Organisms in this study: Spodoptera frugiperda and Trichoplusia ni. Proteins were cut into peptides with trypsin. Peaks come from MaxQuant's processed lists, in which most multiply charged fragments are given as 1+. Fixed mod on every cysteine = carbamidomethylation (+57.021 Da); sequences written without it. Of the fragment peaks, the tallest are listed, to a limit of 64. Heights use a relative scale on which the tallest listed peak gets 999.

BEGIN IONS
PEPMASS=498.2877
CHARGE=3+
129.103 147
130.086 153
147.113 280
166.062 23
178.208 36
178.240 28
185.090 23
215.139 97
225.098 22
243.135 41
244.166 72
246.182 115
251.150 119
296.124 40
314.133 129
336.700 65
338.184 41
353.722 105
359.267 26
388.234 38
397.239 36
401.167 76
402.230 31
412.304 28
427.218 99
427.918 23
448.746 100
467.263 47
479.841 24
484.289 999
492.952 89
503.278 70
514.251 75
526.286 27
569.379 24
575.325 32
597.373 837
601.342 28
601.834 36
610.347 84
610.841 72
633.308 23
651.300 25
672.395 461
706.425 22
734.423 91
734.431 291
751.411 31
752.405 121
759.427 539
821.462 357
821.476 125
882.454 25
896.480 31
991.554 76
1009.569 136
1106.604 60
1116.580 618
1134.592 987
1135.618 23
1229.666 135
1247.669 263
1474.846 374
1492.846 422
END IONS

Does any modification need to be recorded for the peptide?
No modification to report.

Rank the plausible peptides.
RVIDLHSPSEIVK
ID confidence: 99%

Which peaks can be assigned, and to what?
129.10 [y1-H2O] | 130.09 [y1-NH3] | 147.11 [y1] | 185.09 [internal SP] | 215.14 [internal EI-CO] | 225.10 [internal HS] | 243.14 [internal EI] | 246.18 [y2] | 251.15 [internal LH] | 296.12 [internal PSE-H2O] | 314.13 [internal PSE] | 336.70 [y6^2] | 338.18 [internal LHS] | 359.27 [y3] | 401.17 [internal SPSE] | 402.23 [b7-H2O^2] | 427.22 [internal PSEI] | 448.75 [y8^2] | 467.26 [b4-NH3] | 484.29 [b4] | 503.28 [b9^2] | 526.29 [internal PSEIV] | 569.38 [a5] | 597.37 [b5] | 672.40 [y6] | 734.43 [b6] | 759.43 [y7] | 821.46 [b7] | 896.48 [y8] | 991.55 [y9-H2O] | 1009.57 [y9] | 1106.60 [a10] | 1116.58 [b10-H2O] | 1134.59 [b10] | 1229.67 [b11-H2O] | 1247.67 [b11] | 1492.85 [precursor]